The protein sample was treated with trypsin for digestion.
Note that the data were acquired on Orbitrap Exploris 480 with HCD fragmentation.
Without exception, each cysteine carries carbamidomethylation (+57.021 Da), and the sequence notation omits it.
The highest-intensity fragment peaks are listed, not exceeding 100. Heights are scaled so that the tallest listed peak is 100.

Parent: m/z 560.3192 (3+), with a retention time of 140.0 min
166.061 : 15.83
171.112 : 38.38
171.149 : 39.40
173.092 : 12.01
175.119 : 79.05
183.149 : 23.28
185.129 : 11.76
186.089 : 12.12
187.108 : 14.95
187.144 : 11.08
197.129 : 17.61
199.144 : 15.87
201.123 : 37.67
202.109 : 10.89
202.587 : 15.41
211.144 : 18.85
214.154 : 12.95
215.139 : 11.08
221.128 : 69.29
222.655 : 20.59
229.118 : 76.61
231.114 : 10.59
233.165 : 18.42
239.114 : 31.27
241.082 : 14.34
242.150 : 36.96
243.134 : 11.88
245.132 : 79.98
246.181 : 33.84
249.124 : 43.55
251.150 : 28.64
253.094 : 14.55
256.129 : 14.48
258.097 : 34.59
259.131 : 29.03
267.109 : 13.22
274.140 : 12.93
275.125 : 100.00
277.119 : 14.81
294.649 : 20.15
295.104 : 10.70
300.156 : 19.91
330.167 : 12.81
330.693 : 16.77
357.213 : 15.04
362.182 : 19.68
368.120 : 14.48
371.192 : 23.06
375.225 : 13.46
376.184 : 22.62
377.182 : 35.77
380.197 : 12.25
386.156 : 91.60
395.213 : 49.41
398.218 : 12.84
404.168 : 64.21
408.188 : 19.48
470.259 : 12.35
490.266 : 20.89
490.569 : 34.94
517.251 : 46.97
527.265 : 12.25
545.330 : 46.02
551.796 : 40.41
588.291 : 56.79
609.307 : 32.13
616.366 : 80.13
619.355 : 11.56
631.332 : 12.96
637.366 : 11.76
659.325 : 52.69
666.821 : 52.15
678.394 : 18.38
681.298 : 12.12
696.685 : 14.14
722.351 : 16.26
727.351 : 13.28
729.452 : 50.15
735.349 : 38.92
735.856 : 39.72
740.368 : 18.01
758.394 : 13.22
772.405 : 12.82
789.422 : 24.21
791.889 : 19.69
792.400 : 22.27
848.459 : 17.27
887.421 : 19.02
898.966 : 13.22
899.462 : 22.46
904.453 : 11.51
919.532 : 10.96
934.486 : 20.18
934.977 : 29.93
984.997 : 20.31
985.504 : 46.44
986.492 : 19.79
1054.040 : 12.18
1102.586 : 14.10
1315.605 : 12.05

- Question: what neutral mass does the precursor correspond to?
  The expression (m/z − 1.00728) × 3 evaluates to 1677.936 Da.

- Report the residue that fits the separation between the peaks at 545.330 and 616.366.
  The spacing of 71.036 matches alanine (A), whose residue mass is 71.037.

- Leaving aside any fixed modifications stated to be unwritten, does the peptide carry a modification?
  None to report.

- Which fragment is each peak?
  {"y(2) +VK": 246.181, "y(3) +E": 375.225, "y(5) +GI": 545.330, "y(6) +A": 616.366, "y(7) +I": 729.452, "b(2) +TF": 249.124, "b(3) +Q": 377.182, "b(4) +L": 490.266, "b(6) +YS": 740.368, "y(3)-H2O": 357.213, "b(2)-H2O": 231.114, "b(6)-H2O": 722.351, "a(2)": 221.128}

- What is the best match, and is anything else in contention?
  TFQLYSPLIAGIEVK [almost certain, 99%]
Probably co-isolated: HHELAAVVEFIHTATLLHDDVVDESELRR, 6+, precursor 559.46. Ions: y(1) 175.119, b(2) 275.125, b(3) 404.168, b(4) 517.251, b(5) 588.291, b(6) 659.325, b(7) 758.394, y(6) 789.422, y(7) 904.453, y(9) 1102.586